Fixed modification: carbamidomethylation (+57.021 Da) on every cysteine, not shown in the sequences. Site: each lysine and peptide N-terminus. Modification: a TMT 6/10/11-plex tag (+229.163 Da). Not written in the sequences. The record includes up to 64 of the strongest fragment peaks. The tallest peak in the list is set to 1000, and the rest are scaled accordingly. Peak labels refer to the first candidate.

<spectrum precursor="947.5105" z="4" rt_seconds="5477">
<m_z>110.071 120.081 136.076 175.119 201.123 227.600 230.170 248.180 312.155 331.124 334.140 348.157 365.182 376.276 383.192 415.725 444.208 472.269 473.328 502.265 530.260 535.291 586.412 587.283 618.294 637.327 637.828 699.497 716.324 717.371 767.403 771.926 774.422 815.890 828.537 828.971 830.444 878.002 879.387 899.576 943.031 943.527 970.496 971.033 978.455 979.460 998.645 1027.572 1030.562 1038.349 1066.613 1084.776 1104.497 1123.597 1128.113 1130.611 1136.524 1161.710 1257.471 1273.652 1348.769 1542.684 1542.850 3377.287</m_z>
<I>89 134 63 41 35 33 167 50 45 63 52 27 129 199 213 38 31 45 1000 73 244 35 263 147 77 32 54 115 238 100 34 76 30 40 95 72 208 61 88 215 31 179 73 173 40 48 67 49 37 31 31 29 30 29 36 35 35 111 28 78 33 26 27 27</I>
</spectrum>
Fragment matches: 830.444: b6, 376.276: y1, 943.527: b7, 971.033: y14++, 230.170: tag ion, 120.081: immonium F, 110.071: immonium H, 1273.652: b11, 618.294: b4, 771.926: y10++, 970.496: y6, 331.124: internal SGAD, 878.002: y12++, 1027.572: y15++, 1030.562: b8, 348.157: internal FAE, 1542.850: y10
Best match: ESGDVLLSGADIFAELGEVISGAKPAHCEK [high, 90%]
Molecular formula: C158[13C]12H275N38[15N]3O53S
Monoisotopic mass: 3786.0118 Da
Explained intensity: 28%
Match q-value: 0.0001
Protein's organism: Mus musculus
Neutral mass: 3786.013 Da
Order not shown by the fragments: E1-D4, V5-L6, G9-D11, I12-E15, G17-E18, V19-I20, S21-K24, P25-E29

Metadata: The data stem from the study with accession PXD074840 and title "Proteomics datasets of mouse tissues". Material from Mus musculus was analysed. Sample conditions: strain: C57BL/6N; sex: male and female mixed in TMT set. Cleavage enzyme: trypsin. The spectra come from Orbitrap Exploris 240, and fragmentation was by HCD.